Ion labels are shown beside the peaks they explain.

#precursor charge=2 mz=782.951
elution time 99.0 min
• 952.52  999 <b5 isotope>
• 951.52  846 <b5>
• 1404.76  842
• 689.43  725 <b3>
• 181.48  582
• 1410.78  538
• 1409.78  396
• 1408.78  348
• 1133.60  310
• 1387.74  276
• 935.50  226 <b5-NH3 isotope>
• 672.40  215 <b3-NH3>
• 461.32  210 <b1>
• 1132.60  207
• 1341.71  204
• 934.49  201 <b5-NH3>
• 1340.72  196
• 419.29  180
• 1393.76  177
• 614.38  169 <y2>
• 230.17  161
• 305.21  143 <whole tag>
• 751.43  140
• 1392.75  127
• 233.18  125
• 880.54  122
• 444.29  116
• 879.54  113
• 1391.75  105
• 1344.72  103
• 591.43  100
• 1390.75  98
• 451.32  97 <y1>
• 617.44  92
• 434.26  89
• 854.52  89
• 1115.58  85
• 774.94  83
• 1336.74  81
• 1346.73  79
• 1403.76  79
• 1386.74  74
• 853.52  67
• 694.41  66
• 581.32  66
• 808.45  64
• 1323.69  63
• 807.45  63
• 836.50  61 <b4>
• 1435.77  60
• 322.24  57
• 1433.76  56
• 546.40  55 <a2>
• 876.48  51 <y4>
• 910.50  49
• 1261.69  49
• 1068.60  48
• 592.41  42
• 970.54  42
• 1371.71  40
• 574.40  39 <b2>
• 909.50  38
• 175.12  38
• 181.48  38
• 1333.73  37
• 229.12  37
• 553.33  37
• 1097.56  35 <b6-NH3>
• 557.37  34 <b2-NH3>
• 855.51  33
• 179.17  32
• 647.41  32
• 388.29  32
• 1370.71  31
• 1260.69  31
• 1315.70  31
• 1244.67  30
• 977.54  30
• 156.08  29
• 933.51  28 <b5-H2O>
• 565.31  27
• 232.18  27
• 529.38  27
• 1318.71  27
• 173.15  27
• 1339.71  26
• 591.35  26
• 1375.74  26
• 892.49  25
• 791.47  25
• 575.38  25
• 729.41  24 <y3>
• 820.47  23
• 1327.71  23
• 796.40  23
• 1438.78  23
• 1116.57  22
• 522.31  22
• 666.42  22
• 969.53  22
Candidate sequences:
* [TMTpro]-RLDFDYK[TMTpro]: 99%
Molecular formula: C60[13C]14H115N13[15N]4O19 | Intensity explained: 34% | Bonds covered: 6 of 6

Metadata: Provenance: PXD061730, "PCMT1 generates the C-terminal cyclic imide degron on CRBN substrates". The study covers Homo sapiens and Mus musculus. Experimental condition: run type: fraction series; material: hippocampus; tmt channels: wild type and Crbn knockout mice (4 each); fraction: 14. The protease used was trypsin. MS/MS on Orbitrap Eclipse, fragmentation by HCD.